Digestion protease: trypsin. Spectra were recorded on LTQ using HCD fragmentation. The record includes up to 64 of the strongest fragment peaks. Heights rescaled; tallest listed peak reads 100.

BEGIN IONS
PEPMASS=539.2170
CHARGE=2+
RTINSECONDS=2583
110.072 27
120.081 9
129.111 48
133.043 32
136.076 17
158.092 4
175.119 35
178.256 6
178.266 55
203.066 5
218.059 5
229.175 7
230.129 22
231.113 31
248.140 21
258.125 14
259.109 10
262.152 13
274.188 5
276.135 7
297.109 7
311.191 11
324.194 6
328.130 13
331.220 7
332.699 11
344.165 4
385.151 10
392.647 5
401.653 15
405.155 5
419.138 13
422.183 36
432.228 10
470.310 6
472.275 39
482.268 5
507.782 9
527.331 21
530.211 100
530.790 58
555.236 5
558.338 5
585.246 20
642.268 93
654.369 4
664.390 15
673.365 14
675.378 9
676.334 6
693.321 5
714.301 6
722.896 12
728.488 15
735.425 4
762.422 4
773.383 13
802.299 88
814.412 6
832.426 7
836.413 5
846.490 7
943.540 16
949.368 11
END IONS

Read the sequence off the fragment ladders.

The precursor ion (m/z 539.2170, charge 2+) has a neutral mass of 1076.419 Da.

Reading from the C-terminal end, the y series starts at water plus a proton (19.018):
y1 175.119: +156.101 = R
y2 262.152: +87.033 = S
y3 422.183: +160.031 = C(+57.02)
y4 585.246: +163.063 = Y
y5 642.268: +57.022 = G
y6 802.299: +160.031 = C(+57.02)
y7 949.368: +147.069 = F
Intact peptide (MH+) less the final y ion: 128.06 = Q

Matched peptide: QFC(cam)GYC(cam)SR. Calculated mass: 1076.417 Da.

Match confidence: 99%
Fragment assignments: 530.211 [prec-H2O++]; 642.268 [y5]; 802.299 [y6]; 422.183 [y3]; 175.119 [y1]; 133.043 [C(cam) immonium]; 248.140 [a2]; 585.246 [y4]; 136.076 [Y immonium]; 401.653 [y6++]; 258.125 [b2-H2O]; 262.152 [y2]; 419.138 [b3-NH3]; 949.368 [y7]; 259.109 [b2-NH3]; 120.081 [F immonium]; 276.135 [b2]; 405.155 [y3-NH3]; 392.647 [y6-H2O++]; 218.059 [internal-C(cam)G]; 158.092 [y1-NH3]